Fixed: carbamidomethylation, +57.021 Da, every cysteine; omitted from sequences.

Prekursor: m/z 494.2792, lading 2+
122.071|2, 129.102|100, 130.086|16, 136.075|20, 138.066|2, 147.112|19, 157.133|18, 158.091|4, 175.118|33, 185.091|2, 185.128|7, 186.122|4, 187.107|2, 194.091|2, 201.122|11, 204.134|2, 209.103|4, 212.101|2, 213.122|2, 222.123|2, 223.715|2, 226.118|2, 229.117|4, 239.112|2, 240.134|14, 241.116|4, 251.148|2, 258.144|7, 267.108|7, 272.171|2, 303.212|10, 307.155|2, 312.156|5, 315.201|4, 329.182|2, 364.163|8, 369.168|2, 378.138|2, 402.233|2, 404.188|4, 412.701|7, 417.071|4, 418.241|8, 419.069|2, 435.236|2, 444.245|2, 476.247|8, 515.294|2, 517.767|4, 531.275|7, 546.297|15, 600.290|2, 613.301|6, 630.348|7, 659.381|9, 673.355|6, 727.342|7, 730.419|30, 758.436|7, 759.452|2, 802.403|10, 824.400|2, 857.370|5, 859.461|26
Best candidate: KEAIQATAR (99%)
Theoretical neutral mass: 986.5509 Da | Intensity explained: 30% | Neutral mass: 986.544 Da | Stretches of unproven order: A6-A8
Fragment assignments: [(175.118, "y1"), (418.241, "y4"), (546.297, "y5"), (659.381, "y6"), (730.419, "y7"), (859.461, "y8"), (258.144, "b2"), (329.182, "b3"), (158.091, "y1-NH3"), (240.134, "b2-H2O"), (241.116, "b2-NH3"), (312.156, "b3-NH3"), (213.122, "b4-NH3²⁺")]

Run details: Origin (species): Mus musculus. Conditions of this sample: material: male germ cells; fraction: fraction 1. Peptides were produced with trypsin as the protease. Instrument: Q Exactive HF, HCD.